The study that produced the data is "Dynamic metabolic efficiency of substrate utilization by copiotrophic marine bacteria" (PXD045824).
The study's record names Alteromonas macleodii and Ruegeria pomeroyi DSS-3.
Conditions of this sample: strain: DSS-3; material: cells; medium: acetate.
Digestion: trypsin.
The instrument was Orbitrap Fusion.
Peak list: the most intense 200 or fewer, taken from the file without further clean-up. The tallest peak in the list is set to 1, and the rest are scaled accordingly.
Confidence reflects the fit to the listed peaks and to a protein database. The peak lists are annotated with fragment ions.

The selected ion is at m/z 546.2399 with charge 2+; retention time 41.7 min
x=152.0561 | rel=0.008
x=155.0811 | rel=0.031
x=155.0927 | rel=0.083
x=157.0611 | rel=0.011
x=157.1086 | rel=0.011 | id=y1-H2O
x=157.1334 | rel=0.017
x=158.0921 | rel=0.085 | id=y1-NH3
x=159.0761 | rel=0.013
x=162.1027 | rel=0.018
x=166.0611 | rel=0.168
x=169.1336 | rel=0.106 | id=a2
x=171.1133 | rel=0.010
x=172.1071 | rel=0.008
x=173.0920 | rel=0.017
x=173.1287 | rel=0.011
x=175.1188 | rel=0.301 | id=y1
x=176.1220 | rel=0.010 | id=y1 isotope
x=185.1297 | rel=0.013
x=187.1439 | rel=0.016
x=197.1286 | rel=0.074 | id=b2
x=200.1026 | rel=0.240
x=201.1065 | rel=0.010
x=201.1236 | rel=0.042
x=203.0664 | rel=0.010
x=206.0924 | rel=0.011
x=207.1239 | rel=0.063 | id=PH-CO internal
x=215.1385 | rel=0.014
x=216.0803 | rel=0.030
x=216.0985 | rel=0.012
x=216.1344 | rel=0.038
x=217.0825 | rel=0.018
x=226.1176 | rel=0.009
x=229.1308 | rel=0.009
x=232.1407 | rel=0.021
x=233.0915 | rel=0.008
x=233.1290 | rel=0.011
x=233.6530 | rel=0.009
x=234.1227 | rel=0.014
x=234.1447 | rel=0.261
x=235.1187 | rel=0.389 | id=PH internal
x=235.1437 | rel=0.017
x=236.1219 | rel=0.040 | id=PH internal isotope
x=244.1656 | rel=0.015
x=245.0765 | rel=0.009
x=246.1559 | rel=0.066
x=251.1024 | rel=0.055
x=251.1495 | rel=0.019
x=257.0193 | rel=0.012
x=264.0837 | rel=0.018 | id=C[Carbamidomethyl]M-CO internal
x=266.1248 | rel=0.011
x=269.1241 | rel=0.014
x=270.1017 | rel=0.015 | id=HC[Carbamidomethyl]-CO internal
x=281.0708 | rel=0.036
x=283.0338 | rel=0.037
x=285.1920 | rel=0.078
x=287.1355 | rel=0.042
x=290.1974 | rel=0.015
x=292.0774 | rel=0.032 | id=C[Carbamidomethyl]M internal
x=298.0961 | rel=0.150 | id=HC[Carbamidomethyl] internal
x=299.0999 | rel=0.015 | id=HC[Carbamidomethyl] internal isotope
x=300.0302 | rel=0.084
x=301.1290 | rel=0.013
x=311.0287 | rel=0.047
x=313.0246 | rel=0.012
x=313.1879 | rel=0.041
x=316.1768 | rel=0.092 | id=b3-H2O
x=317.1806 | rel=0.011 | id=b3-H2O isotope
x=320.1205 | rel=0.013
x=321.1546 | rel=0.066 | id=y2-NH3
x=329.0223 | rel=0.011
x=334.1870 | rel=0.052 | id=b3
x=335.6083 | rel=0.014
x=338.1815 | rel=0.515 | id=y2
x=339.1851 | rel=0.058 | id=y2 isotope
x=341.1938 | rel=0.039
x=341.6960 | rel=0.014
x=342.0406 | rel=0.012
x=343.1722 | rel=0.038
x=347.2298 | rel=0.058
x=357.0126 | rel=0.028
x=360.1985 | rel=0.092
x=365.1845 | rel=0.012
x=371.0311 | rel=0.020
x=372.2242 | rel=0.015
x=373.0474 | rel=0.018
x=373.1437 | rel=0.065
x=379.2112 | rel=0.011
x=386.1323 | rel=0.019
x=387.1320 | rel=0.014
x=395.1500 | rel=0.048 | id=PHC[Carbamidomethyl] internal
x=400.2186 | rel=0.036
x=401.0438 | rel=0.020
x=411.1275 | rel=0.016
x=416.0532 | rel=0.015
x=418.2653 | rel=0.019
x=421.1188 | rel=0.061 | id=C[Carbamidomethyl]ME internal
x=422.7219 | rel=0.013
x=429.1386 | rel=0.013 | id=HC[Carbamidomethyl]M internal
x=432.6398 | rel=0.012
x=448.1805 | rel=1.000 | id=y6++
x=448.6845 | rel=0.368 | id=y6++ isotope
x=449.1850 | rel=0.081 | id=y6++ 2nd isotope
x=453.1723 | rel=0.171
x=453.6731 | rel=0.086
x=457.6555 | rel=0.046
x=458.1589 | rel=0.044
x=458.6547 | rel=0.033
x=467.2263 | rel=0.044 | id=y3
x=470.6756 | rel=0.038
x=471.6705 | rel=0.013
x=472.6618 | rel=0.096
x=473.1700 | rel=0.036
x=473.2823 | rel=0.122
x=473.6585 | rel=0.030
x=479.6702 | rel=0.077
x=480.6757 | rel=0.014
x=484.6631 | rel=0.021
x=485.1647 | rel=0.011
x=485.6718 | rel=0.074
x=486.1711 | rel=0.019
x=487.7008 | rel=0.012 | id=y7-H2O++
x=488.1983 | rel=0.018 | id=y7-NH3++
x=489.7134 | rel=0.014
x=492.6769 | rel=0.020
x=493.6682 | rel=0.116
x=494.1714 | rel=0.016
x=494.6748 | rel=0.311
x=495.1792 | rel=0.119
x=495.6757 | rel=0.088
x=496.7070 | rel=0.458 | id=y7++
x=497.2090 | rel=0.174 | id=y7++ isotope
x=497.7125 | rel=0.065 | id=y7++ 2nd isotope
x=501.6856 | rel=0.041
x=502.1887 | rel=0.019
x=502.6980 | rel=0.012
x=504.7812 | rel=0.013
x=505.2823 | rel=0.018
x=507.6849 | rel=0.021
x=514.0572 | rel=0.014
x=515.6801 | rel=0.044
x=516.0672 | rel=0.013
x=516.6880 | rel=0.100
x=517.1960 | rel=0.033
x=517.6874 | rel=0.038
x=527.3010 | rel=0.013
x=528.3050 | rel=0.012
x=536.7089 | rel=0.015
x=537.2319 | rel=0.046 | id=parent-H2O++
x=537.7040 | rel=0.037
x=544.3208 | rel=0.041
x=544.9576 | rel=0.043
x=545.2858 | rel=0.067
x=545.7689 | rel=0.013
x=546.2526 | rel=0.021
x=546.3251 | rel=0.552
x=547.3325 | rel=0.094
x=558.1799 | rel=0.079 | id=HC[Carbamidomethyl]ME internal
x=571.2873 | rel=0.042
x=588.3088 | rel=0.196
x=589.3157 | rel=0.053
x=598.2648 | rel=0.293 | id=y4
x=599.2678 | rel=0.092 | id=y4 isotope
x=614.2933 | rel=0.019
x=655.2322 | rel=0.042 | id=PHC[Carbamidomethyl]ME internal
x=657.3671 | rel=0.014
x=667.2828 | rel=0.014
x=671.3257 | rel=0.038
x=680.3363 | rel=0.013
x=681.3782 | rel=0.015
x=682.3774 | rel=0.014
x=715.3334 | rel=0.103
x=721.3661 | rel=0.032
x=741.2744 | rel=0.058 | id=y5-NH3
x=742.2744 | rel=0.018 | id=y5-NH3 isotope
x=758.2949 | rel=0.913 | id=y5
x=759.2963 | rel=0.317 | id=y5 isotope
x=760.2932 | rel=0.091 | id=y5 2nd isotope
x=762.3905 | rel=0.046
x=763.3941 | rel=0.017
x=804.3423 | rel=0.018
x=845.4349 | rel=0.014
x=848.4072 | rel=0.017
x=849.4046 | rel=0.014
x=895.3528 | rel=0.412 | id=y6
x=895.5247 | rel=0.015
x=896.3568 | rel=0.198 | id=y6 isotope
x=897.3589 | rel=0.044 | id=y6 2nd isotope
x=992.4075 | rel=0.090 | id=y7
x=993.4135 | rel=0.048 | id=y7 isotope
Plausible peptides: {"VPHC[Carbamidomethyl]MEYR": "99%"}
Molecular formula: C46H70N14O13S2
Monoisotopic mass: 1090.4688 Da
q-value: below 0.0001
Organism: Ruegeria pomeroyi